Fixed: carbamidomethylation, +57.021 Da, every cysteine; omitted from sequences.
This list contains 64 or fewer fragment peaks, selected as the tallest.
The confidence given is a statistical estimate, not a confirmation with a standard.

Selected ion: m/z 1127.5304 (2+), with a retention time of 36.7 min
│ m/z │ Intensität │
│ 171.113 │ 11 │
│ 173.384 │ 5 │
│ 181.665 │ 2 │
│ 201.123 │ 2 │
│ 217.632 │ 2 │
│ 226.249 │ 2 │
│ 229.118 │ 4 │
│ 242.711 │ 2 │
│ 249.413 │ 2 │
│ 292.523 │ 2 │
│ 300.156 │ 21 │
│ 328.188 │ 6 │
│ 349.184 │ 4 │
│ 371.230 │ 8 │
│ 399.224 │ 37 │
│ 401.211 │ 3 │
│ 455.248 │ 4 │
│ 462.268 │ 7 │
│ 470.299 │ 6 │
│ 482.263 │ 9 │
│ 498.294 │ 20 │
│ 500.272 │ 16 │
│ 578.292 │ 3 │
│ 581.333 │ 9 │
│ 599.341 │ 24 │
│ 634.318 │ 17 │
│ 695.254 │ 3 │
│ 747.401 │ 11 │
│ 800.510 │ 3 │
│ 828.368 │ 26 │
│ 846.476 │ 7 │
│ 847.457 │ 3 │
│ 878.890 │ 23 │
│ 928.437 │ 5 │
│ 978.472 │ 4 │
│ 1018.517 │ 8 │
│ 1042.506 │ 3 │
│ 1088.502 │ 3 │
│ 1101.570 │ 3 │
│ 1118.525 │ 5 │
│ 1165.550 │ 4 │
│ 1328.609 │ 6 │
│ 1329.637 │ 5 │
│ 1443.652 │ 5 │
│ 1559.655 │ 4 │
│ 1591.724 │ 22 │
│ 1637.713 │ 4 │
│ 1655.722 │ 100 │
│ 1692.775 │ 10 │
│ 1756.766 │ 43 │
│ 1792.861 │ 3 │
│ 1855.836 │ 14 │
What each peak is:
* 349.184 = y3 +SSR
* 462.268 = y4 +L
* 634.318 = y6 +GD
* 747.401 = y7 +I
* 846.476 = y8 +V
* 1018.517 = y10 +GD
* 1165.550 = y11 +M(ox)
* 1328.609 = y12 +Y
* 1443.652 = y13 +D
* 1655.722 = y15 +PD
* 828.368 = y15(2+)
* 1756.766 = y16 +T
* 878.890 = y16(2+)
* 1855.836 = y17 +V
* 171.113 = b2 +AV
* 300.156 = b3 +E
* 399.224 = b4 +V
* 498.294 = b5 +V
* 599.341 = b6 +T
* 1591.724 = y15-CH4SO
* 1637.713 = y15-H2O
* 1692.775 = y16-CH4SO
* 581.333 = b6-H2O
* 371.230 = a4
* 470.299 = a5
* 1118.525 = prec-H2O(2+)
* 201.123 = internal-VT
* 229.118 = internal-VE
* 328.188 = internal-VEV
Best hit: AVEVVTPDDYM(ox)GDVIGDLSSR [99%]
Modified residues: oxidation on M11
Theoretical neutral mass: 2253.0471 Da
Precursor mass error: -0.4 ppm
Intensity explained: 84%
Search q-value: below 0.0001
From protein: Elongation factor G (fusA2, A0A0D8FXL9)
Protein positions: 608-628
Order not fixed by the main ion series: A1-V2, P7-D8, G12-D13, G16-D17, S19-R21

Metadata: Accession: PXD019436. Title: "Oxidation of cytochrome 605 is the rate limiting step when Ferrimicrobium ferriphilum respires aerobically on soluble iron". Organism of origin: Ferrimicrobium acidiphilum DSM 19497. The study asks which respiratory proteins let the acidophilic actinobacterium Ferrimicrobium acidiphilum oxidise extracellular ferrous iron, combining in situ absorbance kinetics on intact cells with genomic and proteomic analysis. For the proteome, a single cell pellet was digested and fractionated offline into 12 fractions, each analysed by LC-MS/MS. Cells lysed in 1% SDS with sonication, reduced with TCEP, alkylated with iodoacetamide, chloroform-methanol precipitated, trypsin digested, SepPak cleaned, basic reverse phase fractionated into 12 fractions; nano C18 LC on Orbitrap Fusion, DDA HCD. Sample details: strain: DSM 19497; material: cells. Proteolysis: trypsin. Tandem mass spectra were obtained on Orbitrap Fusion by means of HCD fragmentation.